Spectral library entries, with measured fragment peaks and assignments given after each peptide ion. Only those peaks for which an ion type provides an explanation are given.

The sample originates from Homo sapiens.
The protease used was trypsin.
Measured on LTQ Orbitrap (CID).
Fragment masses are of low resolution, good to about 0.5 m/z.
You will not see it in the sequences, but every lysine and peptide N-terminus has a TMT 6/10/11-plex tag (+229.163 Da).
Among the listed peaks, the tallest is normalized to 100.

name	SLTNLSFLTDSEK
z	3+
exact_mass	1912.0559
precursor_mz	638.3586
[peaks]
- 376.2;93 [y1]
- 377.2;21 [y1 isotope]
- 423.1;3 [b6^2]
- 452.4;8 [y6-H2O^2]
- 461.2;4 [y6^2]
- 487.9;54 [b7-H2O^2]
- 496.9;18 [b7^2]
- 505.2;34 [y2]
- 506.3;10 [y2 isotope]
- 553.7;100 [b8^2]
- 592.3;29 [y3]
- 593.4;10 [y3 isotope]
- 604.2;99 [b9^2]
- 628.3;3 [b4-NH3]
- 632.5;38 [precursor-H2O^3]
- 661.7;23 [b10^2]
- 689.3;15 [y4-H2O]
- 696.0;10 [b11-H2O^2]
- 704.7;25 [b11^2]
- 707.2;33 [y4]
- 758.5;13 [b5]
- 759.3;5 [b5 isotope]
- 760.3;29 [b12-H2O^2]
- 769.8;66 [b12^2]
- 808.4;33 [y5]
- 809.6;16 [y5 isotope]
- 827.4;10 [b6-H2O]
- 845.4;13 [b6]
- 846.4;7 [b6 isotope]
- 992.5;22 [b7]
- 993.5;15 [b7 isotope]
- 1105.6;10 [b8]
Reliability: very high